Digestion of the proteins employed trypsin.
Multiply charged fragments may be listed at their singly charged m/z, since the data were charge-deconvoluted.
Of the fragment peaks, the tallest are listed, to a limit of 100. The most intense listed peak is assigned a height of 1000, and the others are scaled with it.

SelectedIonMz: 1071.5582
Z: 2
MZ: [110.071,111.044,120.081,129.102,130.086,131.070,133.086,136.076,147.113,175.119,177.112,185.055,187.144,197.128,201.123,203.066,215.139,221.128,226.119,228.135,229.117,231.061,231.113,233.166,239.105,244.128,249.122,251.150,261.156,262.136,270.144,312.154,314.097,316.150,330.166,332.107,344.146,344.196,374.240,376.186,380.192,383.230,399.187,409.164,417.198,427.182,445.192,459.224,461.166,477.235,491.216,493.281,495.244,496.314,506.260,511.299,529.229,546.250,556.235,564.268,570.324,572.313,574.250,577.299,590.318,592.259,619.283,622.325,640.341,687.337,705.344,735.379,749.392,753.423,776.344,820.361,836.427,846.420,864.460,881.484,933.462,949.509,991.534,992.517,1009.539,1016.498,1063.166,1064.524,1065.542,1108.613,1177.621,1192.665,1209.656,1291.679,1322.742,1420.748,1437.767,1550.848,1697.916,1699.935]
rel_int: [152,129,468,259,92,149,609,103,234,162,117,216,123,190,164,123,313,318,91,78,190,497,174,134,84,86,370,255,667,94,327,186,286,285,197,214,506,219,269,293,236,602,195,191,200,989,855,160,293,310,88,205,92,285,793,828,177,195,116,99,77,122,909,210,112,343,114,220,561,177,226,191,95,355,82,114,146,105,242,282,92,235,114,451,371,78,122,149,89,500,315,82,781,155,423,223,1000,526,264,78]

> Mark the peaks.
y1 (147.11), y2 (261.16), y3 (374.24), y4 (511.30), y5 (640.34), y6 (753.42), y7 (881.48), y8 (1009.54), y9 (1108.61), y10 (1209.66), y11 (1322.74), y12 (1437.77), y13 (1550.85), y14 (1697.92), b2 (231.06), b3 (344.15), b4 (445.19), b5 (592.26), b6 (705.34), b8 (933.46), y1-18 (129.10), y1-17 (130.09), y2-17 (244.13), y4-18 (493.28), y5-18 (622.33), y7-17 (864.46), y8-18 (991.53), y8-17 (992.52), y12-17 (1420.75), b4-18 (427.18), b5-18 (574.25), b6-18 (687.34), b9-18 (1016.50), a2 (203.07), a3 (316.15), a4 (417.20), a5 (564.27), internal LT-28 (187.14), internal LT-18 (197.13), internal TV (201.12), internal LT (215.14), internal TF-28 (221.13), internal VQ (228.14), internal DL (229.12), internal TF-18 (231.11), internal TF (249.12), internal HL (251.15), internal DLT-18 (312.15), internal DLT (330.17), internal FLD (376.19), internal IEH (380.19), internal DLTF (477.24), imm. H (110.07), imm. F (120.08)

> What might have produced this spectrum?
N[Deamidated]DLTFLDLTVQQIEHLNK (confidence 0.98)

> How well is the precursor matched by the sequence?
Against the calculated m/z of 1071.5575, the error is +0.7 ppm.

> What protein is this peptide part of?
UTP--glucose-1-phosphate uridylyltransferase (LOC118277941, A0A9R0DH86, Spodoptera frugiperda), residues 146 to 163 (other genes whose proteins hold it: 1).